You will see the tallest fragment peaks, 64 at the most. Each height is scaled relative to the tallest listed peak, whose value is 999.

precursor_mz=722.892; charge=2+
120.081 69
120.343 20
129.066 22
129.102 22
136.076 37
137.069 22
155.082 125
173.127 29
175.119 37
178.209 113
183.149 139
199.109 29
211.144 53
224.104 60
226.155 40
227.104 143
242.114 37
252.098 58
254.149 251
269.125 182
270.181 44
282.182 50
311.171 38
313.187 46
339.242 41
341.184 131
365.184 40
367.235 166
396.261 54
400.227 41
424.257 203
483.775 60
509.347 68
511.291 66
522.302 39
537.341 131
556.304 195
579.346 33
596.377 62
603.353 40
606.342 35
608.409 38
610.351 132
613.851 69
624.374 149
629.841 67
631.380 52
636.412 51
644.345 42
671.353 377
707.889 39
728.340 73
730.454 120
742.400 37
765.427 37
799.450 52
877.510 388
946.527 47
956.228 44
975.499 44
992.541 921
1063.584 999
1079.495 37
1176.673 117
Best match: NGPLAN[Deamidated]FVEIITR, near certain, 99%
Formula: C65H105N17O20
Cleavages seen: 7 of 12
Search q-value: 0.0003
Protein match: Sortilin-related receptor (LOC113495973, A0A7E5VR08)
Residues: 2052-2064
Observed mass: 1443.769 Da
Order taken from the database: N1-P3, E9-T12
Fragment assignments:
120.081 imm. F
155.082 int(GP)
175.119 y1
183.149 int(PL-CO)
211.144 int(PL)
252.098 b3-NH3
269.125 b3
282.182 int(PLA)
365.184 b4-NH3
631.380 y5
730.454 y6
877.510 y7
992.541 y8
1063.584 y9
1176.673 y10

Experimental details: The study's record names Spodoptera frugiperda and Trichoplusia ni. Recorded for this sample: strain: High Five; material: cells; extract: tryptic peptides, high pH reversed-phase prefractionated; method: MaxQuant Andromeda peak list, HCD FTMS. Proteins were cut into peptides with trypsin. Peaks come from MaxQuant's processed lists, in which most multiply charged fragments are given as 1+.